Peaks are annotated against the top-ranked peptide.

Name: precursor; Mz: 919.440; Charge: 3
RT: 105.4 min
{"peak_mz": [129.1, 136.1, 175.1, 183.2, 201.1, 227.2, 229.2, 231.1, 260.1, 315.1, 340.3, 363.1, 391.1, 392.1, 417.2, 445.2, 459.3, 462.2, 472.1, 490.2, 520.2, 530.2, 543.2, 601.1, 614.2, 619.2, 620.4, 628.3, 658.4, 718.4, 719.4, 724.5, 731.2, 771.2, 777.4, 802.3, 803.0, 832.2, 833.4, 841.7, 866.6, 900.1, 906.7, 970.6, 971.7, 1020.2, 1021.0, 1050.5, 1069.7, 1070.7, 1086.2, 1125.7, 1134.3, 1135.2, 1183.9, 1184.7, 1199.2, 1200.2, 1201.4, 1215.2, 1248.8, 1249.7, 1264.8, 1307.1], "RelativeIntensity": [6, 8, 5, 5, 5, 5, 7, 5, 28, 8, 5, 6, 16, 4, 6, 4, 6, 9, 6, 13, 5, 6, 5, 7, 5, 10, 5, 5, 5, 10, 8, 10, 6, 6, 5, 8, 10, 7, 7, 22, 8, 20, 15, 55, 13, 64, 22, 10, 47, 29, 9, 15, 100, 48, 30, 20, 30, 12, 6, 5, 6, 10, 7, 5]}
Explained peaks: 777.4 -> y13++ | 841.7 -> y15++ | 970.6 -> y17++ | 1020.2 -> y18++ | 1069.7 -> y19++ | 1134.3 -> y20++ | 1183.9 -> y21++ | 1307.1 -> y23++ | 260.1 -> b3 | 391.1 -> b4 | 490.2 -> b5 | 619.2 -> b6 | 718.4 -> b7 | 129.1 -> y1-H2O | 1050.5 -> y9-H2O | 601.1 -> b6-H2O | 363.1 -> a4 | 462.2 -> a5 | 136.1 -> imm Y | 392.1 -> b4 iso1 | 620.4 -> b6 iso1
First choice: SGDMVEVVEEGAEGLWYVRDLTSSK
Confidence in the match: strong
Mods: none
Elemental formula: C119H186N30O43S
Intensity explained: 52%
Bonds covered: 9 of 24
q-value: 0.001
Taxon: Mus musculus
Observed mass: 2755.298 Da
Residues whose order the peaks leave open: S1-G2, G11-A12, E13-K25

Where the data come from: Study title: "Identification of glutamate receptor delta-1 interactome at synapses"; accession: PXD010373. Sampled organism(s): Mus musculus. Experimental condition: strain: Swiss; material: brain synaptic membrane fraction; time: postnatal day 15; extract: immunoprecipitation, on-bead tryptic digest. Proteins were cut into peptides with trypsin. Measured on Orbitrap Fusion Lumos (HCD). Fragment tolerance: 0.5 m/z.